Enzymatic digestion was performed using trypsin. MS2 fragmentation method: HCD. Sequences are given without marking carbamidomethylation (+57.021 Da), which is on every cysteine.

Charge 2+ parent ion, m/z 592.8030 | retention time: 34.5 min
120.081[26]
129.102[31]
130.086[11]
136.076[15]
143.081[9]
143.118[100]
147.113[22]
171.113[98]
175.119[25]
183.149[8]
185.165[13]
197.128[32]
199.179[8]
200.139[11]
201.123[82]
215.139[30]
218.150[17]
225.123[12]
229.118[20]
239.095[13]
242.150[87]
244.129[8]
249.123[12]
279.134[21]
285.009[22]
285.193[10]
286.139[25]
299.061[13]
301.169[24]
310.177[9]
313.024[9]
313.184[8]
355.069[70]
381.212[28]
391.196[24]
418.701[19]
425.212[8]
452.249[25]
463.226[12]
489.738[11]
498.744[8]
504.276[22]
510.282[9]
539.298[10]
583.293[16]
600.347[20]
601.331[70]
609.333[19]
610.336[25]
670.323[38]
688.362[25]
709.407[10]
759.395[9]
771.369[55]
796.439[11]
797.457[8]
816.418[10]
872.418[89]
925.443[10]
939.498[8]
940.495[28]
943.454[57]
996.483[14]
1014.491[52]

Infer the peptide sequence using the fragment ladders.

For precursor m/z 592.8030 and charge 2+: neutral mass 1183.591 Da.

For the y series, read from the C-terminus and start from water plus a proton (19.018):
y1 147.113: +128.095 = K
y2 218.150: +71.037 = A
y3 381.212: +163.062 = Y
y4 452.249: +71.037 = A
y5 583.293: +131.044 = M
y6 670.323: +87.030 = S
y7 771.369: +101.046 = T
y8 872.418: +101.049 = T
y9 943.454: +71.036 = A
y10 1014.491: +71.037 = A
Last y -> MH+ (whole peptide): 170.11 = possibly A + V, or G + L/I

b ions read from the N-terminal end; the starting point is a proton (1.007):
b2 171.113: +170.106 = possibly A + V, or G + L/I
b3 242.150: +71.037 = A
b4 313.184: +71.034 = A

Putting the steps together: [170.106]AATTSMAYAK. This is not a full sequence.

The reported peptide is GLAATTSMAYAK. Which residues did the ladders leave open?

The gap of 170.106 is GL, calculated 170.106.
Whole peptide: calculated 1183.591 Da, measured 1183.591.

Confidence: 99%
Labelled peaks: 147.113 [y1]; 218.150 [y2]; 381.212 [y3]; 452.249 [y4]; 583.293 [y5]; 670.323 [y6]; 771.369 [y7]; 872.418 [y8]; 943.454 [y9]; 1014.491 [y10]; 171.113 [b2]; 242.150 [b3]; 313.184 [b4]; 129.102 [y1-H2O]; 130.086 [y1-NH3]; 200.139 [y2-H2O]; 201.123 [y2-NH3]; 925.443 [y9-H2O]; 463.226 [y9-H2O 2+]; 996.483 [y10-H2O]; 498.744 [y10-H2O 2+]; 143.118 [a2]; 285.193 [a4]; 143.081 [int AA]; 244.129 [int AAT]; 136.076 [Imm-Y]